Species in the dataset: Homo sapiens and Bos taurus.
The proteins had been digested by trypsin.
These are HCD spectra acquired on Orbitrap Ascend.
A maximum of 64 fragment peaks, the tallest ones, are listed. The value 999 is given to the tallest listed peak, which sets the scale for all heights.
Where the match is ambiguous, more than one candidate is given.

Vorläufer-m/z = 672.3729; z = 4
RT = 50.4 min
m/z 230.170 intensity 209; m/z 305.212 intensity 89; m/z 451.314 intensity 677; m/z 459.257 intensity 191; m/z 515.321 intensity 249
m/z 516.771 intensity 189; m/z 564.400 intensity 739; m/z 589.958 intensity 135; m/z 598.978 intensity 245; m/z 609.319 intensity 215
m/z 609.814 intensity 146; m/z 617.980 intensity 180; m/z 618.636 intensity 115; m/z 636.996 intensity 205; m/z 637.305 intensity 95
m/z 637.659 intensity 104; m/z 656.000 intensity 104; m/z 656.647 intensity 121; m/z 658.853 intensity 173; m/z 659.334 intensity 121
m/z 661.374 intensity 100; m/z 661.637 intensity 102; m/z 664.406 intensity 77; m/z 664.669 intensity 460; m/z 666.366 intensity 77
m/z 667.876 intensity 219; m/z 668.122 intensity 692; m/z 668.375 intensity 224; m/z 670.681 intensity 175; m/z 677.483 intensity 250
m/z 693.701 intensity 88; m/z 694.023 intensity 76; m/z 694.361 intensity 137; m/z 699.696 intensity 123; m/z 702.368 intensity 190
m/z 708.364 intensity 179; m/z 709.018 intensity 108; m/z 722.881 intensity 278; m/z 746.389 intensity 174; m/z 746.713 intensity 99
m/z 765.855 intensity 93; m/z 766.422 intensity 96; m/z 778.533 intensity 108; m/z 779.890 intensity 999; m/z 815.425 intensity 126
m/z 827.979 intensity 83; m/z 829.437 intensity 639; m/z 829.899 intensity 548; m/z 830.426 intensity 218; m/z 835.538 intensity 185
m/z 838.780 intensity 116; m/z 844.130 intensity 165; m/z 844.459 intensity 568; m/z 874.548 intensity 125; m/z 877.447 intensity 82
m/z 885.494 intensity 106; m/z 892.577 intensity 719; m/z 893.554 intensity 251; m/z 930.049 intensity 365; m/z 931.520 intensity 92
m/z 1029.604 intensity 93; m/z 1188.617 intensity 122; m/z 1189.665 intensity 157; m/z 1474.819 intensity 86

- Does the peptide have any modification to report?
  Yes, this peptide has a TMTpro tag on the N-terminus and a TMTpro tag on K20.

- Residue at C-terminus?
  Lysine, i.e. K.

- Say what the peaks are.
    451.31 y1
  564.40 y2
  677.48 y3
  778.53 y4
  892.58 y6
  515.32 y7++
  827.98 y14++
  885.49 y15++
  459.26 b5++
  516.77 b6++
  609.32 b8++
  658.85 b9++
  694.36 b10++
  722.88 b11++
  779.89 b12++
  829.44 b13++
  598.98 b14+++
  617.98 b15+++
  637.00 b16+++
  670.68 b17+++
  708.36 b18+++
  667.88 parent-H2O++++
  668.12 parent-NH3++++
  305.21 whole tag
  668.38 parent-NH3++++ 13C

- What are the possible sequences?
  - [+304.2071]-IMRPDDANVAGNVHGGTILK[+304.2071] - 0.99

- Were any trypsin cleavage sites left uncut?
  None.